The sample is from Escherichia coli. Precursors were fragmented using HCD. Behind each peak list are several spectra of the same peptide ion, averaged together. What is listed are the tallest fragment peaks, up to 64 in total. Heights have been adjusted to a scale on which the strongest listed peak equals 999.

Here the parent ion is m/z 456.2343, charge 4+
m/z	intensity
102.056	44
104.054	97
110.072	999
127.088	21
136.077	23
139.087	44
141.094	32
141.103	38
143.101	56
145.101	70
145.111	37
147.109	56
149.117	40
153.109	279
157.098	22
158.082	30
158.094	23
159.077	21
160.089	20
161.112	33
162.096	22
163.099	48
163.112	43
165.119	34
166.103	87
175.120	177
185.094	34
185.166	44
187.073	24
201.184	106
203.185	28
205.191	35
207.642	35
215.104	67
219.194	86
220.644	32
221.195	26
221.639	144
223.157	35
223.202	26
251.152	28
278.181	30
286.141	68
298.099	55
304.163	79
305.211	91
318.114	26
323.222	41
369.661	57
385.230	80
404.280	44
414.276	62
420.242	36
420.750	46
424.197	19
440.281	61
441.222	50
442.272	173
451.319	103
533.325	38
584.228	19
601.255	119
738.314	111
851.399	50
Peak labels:
175.12  y(1)
304.16  y(2)
441.22  y(3)
601.26  y(4)
738.31  y(5)
369.66  y(5)++
851.40  y(6)
442.27  b(1)
221.64  b(1)++
278.18  b(2)++
385.23  b(4)++
420.75  b(5)++
158.09  y(1)-NH3
424.20  y(3)-NH3
584.23  y(4)-NH3
414.28  a(1)
159.08  internal DA-CO
187.07  internal DA
215.10  internal VD
223.16  internal LH-CO
251.15  internal LH
286.14  internal VDA
298.10  internal HC[Carbamidomethyl]
318.11  internal DAM
102.06  imm(E)
104.05  imm(M)
110.07  imm(H)
305.21  tag ion
Top candidate: [iTRAQ8plex]-HIVDAMLHC[Carbamidomethyl]HER
Probability: 99%
Molecular formula: C70[13C]7H124N25[15N]O21S2 | Calculated monoisotopic mass: 1820.9081 Da | Matched intensity: 61% | Stretches of unproven order: V3-D4